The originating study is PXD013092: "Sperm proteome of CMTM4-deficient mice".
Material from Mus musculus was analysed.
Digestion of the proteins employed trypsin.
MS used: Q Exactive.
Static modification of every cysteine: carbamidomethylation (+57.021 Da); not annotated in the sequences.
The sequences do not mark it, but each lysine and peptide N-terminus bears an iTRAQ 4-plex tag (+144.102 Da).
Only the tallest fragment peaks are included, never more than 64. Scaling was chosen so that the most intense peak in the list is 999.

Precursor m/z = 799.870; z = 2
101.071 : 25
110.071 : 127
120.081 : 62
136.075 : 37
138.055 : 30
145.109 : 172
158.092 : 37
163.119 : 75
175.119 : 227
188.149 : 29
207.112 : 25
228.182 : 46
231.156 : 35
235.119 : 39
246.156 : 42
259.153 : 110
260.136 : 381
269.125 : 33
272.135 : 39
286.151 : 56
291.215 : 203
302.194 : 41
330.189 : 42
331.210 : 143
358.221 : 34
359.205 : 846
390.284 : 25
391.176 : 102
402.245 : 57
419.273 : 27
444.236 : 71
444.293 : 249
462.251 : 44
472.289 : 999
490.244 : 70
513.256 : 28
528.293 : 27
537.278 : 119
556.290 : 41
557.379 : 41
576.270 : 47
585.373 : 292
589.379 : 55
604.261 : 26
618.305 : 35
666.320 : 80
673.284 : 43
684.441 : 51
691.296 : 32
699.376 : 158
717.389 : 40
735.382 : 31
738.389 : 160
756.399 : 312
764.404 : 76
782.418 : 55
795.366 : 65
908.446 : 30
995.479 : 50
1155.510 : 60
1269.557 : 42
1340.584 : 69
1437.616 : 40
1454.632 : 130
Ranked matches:
  NANCSIEESFQR, probability 0.99
Cleavages seen: 9 of 11 | From protein: Hydroxymethylglutaryl-CoA lyase, mitochondrial (Hmgcl, P38060) | Taxon: Mus musculus | Order taken from the database: S9-Q11
Peaks accounted for:
Imm-Q	101.07
Imm-F	120.08
intact tag	145.11
y(1)-NH3	158.09
y(1)	175.12
a(1)	231.16
b(1)	259.15
y(2)-NH3	286.15
a(2)	302.19
b(2)	330.19
b(3)	444.24
y(4)	537.28
a(4)	576.27
b(4)	604.26
y(5)	666.32
b(5)-H2O	673.28
b(5)	691.30
y(6)	795.37
y(7)	908.45
y(8)	995.48
y(9)	1155.51
y(10)	1269.56
y(11)	1340.58